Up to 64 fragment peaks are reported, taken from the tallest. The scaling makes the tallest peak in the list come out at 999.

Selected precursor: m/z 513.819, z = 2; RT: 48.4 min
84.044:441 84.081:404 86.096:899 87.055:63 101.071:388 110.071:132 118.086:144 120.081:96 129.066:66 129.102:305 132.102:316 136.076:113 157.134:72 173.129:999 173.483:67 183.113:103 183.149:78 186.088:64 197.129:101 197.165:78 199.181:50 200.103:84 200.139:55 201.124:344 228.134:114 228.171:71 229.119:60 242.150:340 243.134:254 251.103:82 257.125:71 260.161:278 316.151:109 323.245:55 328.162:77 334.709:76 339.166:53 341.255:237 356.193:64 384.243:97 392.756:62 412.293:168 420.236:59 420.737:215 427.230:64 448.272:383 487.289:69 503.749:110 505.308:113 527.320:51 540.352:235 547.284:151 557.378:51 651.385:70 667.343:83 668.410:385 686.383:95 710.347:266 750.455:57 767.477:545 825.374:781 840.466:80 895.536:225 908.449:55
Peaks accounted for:
84.044 Imm-Q-17
84.081 Imm-K-17
86.096 Imm-L/I
101.071 Imm-Q
132.102 y1
228.171 b2
242.150 y2-18
243.134 y2-17
260.161 y2
323.245 b3-18
328.162 internal AQQ
334.709 b6^2+
341.255 b3
356.193 internal QQV
384.243 b7^2+
412.293 b4
427.230 internal AQQV
448.272 b8^2+
487.289 y4
505.308 precursor-17^2+
540.352 b5
651.385 b6-17
668.410 b6
686.383 y6
750.455 b7-17
767.477 b7
895.536 b8
Top candidate: KVIAQQVQL
How sure: high
Close rivals: none found
Explained intensity: 54%; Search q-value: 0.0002

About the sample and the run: The sample under study is from Homo sapiens. There was no protease digestion in this experiment. Spectra were acquired by HCD fragmentation; the instrument was Orbitrap Fusion.